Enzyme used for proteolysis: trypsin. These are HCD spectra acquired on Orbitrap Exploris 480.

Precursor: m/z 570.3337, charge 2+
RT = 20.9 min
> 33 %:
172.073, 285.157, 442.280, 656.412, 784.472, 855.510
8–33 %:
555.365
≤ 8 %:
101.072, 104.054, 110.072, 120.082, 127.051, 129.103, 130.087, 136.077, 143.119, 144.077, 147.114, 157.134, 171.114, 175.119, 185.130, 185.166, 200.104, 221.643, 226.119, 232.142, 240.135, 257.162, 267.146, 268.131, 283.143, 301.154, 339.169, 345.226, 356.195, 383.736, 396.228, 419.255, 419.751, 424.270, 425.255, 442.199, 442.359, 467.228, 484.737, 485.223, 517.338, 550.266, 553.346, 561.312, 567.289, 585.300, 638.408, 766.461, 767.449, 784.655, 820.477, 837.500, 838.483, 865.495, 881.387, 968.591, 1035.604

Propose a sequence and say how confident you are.
1. NGIAQTIPLGR	confident, 99%

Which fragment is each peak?
y1: 175.119
y2: 232.142
y3: 345.226
y4: 442.280
y5: 555.365
y6: 656.412
y7: 784.472
y8: 855.510
y9: 968.591
b2: 172.073
b3: 285.157
b4: 356.195
b6: 585.300
y4-H2O: 424.270
y4-NH3: 425.255
y6-H2O: 638.408
y7-H2O: 766.461
y7-NH3: 767.449
y7-H2O(2+): 383.736
y8-H2O: 837.500
y8-NH3: 838.483
y8-H2O(2+): 419.255
b3-H2O: 267.146
b3-NH3: 268.131
b4-NH3: 339.169
b5-NH3: 467.228
b6-H2O: 567.289
a2: 144.077
a3: 257.162
int. GI-CO: 143.119
int. IA-CO: 157.134
int. GI: 171.114
int. IA: 185.130
int. AQ: 200.104
int. AQT-H2O: 283.143
int. AQT: 301.154
Imm-Q: 101.072

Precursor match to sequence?
Using the theoretical m/z of 570.3302, one obtains an error of +6.1 ppm.

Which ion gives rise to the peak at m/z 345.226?
The ion y3 accounts for m/z 345.226: the last 3 residues (LGR), charge 1+.

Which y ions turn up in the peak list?
y1, y2, y3, y4, y5, y6, y7, y8 and y9.

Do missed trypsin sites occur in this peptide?
None present.